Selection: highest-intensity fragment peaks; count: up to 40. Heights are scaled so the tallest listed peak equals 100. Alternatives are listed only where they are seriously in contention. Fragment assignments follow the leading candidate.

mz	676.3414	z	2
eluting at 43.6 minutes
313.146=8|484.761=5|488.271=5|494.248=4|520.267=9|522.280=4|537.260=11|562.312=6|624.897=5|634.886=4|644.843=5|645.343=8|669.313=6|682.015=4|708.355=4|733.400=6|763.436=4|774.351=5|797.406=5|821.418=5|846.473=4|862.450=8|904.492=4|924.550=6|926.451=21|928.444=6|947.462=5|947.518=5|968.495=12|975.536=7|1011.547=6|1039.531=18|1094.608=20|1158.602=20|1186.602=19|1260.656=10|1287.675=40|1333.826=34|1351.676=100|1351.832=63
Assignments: {"313.146": "y2", "522.280": "b4", "669.313": "b5", "797.406": "b6", "926.451": "b7", "1039.531": "b8", "520.267": "b8++", "1186.602": "b9", "537.260": "y4-H2O", "968.495": "y7-H2O", "733.400": "b6-CH4SO", "862.450": "b7-CH4SO", "975.536": "b8-CH4SO", "1011.547": "a8", "1158.602": "a9", "1351.676": "precursor"}
Candidate sequences:
* AFFRM(ox)KELFF (prob. 99%)
PTMs: oxidation on M5
Chemical formula: C67H94N14O14S
Monoisotopic mass: 1350.6795 Da
Error: -8.3 ppm
Bonds covered: 6 of 9
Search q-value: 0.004
Organism: Homo sapiens

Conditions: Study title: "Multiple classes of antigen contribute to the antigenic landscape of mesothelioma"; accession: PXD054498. The biological material was derived from Homo sapiens. Sample details: material: pleural effusion cells; clinical group: epithelioid malignant pleural mesothelioma; extract: HLA class I peptides (W6/32 immunoprecipitation). The peptides under study were measured in the absence of a protease digestion step. These spectra were measured on Bruker Daltonics timsTOF series.